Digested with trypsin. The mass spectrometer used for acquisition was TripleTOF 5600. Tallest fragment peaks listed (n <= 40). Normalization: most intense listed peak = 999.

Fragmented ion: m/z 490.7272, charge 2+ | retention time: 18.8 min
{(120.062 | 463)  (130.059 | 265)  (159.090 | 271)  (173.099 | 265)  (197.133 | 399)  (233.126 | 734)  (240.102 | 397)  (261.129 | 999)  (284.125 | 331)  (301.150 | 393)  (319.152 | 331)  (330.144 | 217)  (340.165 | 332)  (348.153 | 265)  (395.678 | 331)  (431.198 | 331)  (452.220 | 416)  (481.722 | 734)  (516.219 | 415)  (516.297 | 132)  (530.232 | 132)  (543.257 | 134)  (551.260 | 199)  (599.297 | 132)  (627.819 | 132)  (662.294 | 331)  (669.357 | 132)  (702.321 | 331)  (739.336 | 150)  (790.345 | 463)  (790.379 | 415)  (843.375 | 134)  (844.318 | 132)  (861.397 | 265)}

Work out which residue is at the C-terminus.
The residue is threonine (T).

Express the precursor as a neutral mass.
979.440 Da, the result of (m/z minus 1.00728) times 2.

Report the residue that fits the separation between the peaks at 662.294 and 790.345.
The gap comes to 128.051. The residue that fits is glutamine (Q), residue mass 128.059.

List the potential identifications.
M[Oxidation]LSWQQAT, probability 99%

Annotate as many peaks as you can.
- 120.06: y1
- 319.15: y3
- 261.13: b2
- 348.15: b3
- 662.29: b5
- 790.35: b6
- 861.40: b7
- 173.10: y2-H2O
- 301.15: y3-H2O
- 702.32: y6-H2O
- 330.14: b3-H2O
- 516.22: b4-H2O
- 843.38: b7-H2O
- 233.13: a2
- 481.72: precursor-H2O++
- 530.23: internal-SWQQ
- 159.09: imm W